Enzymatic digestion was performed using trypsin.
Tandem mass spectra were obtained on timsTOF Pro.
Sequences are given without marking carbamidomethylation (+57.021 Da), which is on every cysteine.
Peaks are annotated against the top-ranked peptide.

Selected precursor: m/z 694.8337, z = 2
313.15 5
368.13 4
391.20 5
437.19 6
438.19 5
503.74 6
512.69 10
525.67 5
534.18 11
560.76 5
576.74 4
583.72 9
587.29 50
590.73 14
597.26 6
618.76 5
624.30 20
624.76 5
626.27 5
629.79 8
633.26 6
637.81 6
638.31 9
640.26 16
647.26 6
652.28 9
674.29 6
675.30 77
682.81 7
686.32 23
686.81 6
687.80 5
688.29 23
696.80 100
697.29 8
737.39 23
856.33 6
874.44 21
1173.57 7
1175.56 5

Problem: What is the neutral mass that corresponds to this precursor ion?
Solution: The value is 1387.653 Da, the product of (m/z − 1.00728) and 2.

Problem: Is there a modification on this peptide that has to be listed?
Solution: No.

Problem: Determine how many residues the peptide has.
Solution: 12 amino acid residues.

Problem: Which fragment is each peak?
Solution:
b3 313.15
y10++ 587.29
y5 624.30
y11++ 637.81
y11++ M+1 638.31
b6 652.28
p-NH3++ 686.32
y6 737.39
y7 874.44
y10 1173.57

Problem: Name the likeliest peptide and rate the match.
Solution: NTPAMHIAYQSR (prob. 0.99)

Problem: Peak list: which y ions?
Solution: y5, y6, y7, y10 and y11.